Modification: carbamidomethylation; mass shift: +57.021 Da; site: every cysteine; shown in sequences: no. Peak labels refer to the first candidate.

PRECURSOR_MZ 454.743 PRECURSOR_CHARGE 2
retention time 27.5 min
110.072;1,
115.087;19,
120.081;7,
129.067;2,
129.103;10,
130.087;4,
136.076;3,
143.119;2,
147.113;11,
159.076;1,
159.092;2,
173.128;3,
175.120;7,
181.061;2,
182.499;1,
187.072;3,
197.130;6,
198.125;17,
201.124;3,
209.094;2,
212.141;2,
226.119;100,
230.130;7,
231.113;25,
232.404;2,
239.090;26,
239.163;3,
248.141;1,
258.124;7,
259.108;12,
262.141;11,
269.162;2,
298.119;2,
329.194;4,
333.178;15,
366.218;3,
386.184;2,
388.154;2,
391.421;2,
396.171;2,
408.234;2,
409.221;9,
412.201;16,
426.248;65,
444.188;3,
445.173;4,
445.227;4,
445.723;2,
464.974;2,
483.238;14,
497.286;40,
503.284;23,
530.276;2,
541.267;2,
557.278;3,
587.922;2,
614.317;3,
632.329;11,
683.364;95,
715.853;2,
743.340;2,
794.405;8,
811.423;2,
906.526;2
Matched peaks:
m/z 159.09: W immonium
m/z 175.12: y1
m/z 198.13: a2
m/z 209.09: b2-NH3
m/z 226.12: b2
m/z 230.13: internal-WA-CO
m/z 258.12: internal-WA
m/z 329.19: y3
m/z 386.18: internal-QWA
m/z 408.23: y4-H2O
m/z 409.22: y4-NH3
m/z 412.20: b3
m/z 426.25: y4
m/z 483.24: b4
m/z 497.29: y5
m/z 683.36: y6
m/z 794.41: y7-NH3
m/z 811.42: y7
Peptide candidates:
- PQWAPPGR, probability 0.99
Formula: C42H61N13O10; Bonds covered: 6 of 7; Source protein: CMRF35-like molecule 2 (CD300E, Q496F6); Neutral mass: 907.471 Da

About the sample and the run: Sample from Homo sapiens. Protease for the digest: trypsin. Fragmentation type: HCD.